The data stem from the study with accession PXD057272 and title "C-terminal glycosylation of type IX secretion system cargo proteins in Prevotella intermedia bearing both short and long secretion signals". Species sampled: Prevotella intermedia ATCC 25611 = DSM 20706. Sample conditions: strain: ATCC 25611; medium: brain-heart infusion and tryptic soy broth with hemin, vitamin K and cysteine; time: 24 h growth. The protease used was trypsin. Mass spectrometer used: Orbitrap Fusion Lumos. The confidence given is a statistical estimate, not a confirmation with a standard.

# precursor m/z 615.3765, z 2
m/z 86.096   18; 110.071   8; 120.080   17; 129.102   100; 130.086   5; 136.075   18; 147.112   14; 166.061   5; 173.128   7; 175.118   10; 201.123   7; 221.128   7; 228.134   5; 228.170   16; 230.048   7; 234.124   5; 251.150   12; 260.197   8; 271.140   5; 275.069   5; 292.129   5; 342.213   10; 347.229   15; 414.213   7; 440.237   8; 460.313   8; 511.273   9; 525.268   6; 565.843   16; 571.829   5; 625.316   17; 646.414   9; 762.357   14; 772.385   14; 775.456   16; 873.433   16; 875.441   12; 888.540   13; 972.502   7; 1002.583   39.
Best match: VKNIESVISLK (99%)
Mods: none; Molecular formula: C55H100N14O17; Matched intensity: 55%; Taxon: Prevotella intermedia
Fragment assignments: imm. L/I (86.096), y1-H2O (129.102), y1-NH3 (130.086), y1 (147.112), b2 (228.170), y2 (260.197), b3 (342.213), y3 (347.229), y4 (460.313), y10^2 (565.843), y6 (646.414), y7 (775.456), y8 (888.540), y9 (1002.583)
Looks chimeric with: LHYYQGLVTFNAGAHR, 3+, precursor 616.32. Ions: y1 (175.118), b2 (251.150), b3 (414.213), y4 (440.237), y5 (511.273), y6 (625.316), b6 (762.357), y7 (772.385), y8 (873.433), b7 (875.441), y9 (972.502)